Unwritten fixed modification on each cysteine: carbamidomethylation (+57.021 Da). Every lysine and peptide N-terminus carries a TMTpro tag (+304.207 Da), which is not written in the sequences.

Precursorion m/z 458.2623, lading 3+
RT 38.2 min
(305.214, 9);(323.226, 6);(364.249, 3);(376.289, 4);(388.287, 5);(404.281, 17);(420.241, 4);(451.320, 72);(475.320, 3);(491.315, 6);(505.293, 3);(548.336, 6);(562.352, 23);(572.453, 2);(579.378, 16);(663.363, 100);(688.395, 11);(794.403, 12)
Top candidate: VSGDMQK, probability 0.99
Mods: only the fixed ones | Chemical formula: C46[13C]14H103N11[15N]4O18S | Error: -1.9 ppm | Cleavages seen: 6 of 6 | From protein: 14 kDa phosphohistidine phosphatase (PHPT1, Q9NRX4) | Observed mass: 1371.765 Da
Peak annotations:
(305.214, 9) tag ion;(323.226, 6) n/a;(364.249, 3) n/a;(376.289, 4) a1;(388.287, 5) n/a;(404.281, 17) b1;(420.241, 4) n/a;(451.320, 72) y1;(475.320, 3) n/a;(491.315, 6) b2;(505.293, 3) n/a;(548.336, 6) b3;(562.352, 23) y2-17;(572.453, 2) n/a;(579.378, 16) y2;(663.363, 100) b4;(688.395, 11) n/a;(794.403, 12) b5

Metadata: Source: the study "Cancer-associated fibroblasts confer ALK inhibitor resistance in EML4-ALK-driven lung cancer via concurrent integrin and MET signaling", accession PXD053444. Organism: Homo sapiens. Recorded for this sample: run type: fraction series; extract: whole proteome (no phospho-enrichment); tmt channels: vehicle (DMSO) or ALK inhibitor (AL1), monoculture or coculture with fibroblasts, 4 replicates each; fraction: 15. Cleaved with trypsin. Measurements were performed with Q Exactive as the instrument.